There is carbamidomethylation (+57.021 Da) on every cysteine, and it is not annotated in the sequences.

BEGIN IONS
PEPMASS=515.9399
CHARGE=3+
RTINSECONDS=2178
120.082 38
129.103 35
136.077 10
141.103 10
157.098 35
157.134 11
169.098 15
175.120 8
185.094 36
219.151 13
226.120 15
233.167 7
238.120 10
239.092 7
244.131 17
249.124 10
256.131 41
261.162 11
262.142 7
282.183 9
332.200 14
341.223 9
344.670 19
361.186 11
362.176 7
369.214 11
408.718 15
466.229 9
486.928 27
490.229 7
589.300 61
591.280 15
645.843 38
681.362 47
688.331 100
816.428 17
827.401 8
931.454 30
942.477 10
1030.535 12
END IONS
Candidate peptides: {"SPALFVDKPTEGER": "near certain"}
Modifications: none
Molecular formula: C68H108N18O23
Calculated mass: 1544.7835 Da
Precursor mass error: +9.3 ppm
Cleavages seen: 11 of 13
From protein: Protein phosphatase Slingshot homolog 1 (SSH1, Q8WYL5)
Protein positions: 237-250
Protein's organism: Homo sapiens
Neutral mass: 1544.798 Da
Residues the ladder does not order: F5-V6, G12-E13
Identified fragments: {"120.082": "immonium F", "141.103": "internal PA-28", "157.098": "a2", "169.098": "internal PA", "175.120": "y1", "185.094": "b2", "233.167": "internal LF-28", "238.120": "b3-18", "244.131": "internal DK", "256.131": "b3", "261.162": "internal LF", "282.183": "internal PAL", "332.200": "internal ALF", "341.223": "a4", "344.670": "y6(2+)", "361.186": "y3", "362.176": "internal FVD", "369.214": "b4", "408.718": "y7(2+)", "466.229": "y8(2+)", "486.928": "y13(3+)", "490.229": "y4", "589.300": "y10(2+)", "591.280": "y5", "645.843": "y11(2+)", "681.362": "y12(2+)", "688.331": "y6", "816.428": "y7", "931.454": "y8"}

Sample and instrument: The sample derives from Homo sapiens. The technique used to fragment the peptides was HCD.